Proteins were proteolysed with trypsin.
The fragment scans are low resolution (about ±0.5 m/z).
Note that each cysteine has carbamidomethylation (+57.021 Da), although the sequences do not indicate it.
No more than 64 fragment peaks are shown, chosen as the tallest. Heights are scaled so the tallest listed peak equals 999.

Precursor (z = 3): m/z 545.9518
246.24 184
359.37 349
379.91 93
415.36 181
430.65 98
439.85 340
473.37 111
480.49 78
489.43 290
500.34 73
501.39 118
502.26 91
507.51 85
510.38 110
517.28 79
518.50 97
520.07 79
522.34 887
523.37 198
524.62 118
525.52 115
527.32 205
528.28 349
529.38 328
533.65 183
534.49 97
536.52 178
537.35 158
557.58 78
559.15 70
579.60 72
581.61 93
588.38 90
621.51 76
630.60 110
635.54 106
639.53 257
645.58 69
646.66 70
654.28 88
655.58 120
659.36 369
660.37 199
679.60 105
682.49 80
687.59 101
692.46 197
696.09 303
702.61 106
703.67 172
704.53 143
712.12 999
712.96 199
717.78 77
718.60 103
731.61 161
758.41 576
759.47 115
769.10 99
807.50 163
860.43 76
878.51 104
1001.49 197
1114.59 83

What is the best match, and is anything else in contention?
{"VDEIMAVADGLYLAR": 0.99}

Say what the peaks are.
y2 = 246.24, y3 = 359.37, y4 = 522.34, y5 = 635.54, y6 = 692.46, y7 = 807.50, y8 = 878.51, y8++ = 439.85, y9++ = 489.43, y14++ = 769.10, b5 = 588.38, b6 = 659.36, b7 = 758.41, b7++ = 379.91, b8++ = 415.36, b10 = 1001.49, b10++ = 501.39, b11 = 1114.59, b12++ = 639.53, b13++ = 696.09, b14++ = 731.61, y8-H2O = 860.43, y9-H2O++ = 480.49, y13-H2O++ = 702.61, b12-H2O++ = 630.60, y4 M+1 = 523.37, b6 M+1 = 660.37, b7 M+1 = 759.47

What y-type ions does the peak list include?
y2, y3, y4, y5, y6, y7, y8, y9 and y14.

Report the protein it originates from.
Pyruvate kinase (A0A8W8ITB4), residues 263 to 277; number of other genes with the same peptide: 1.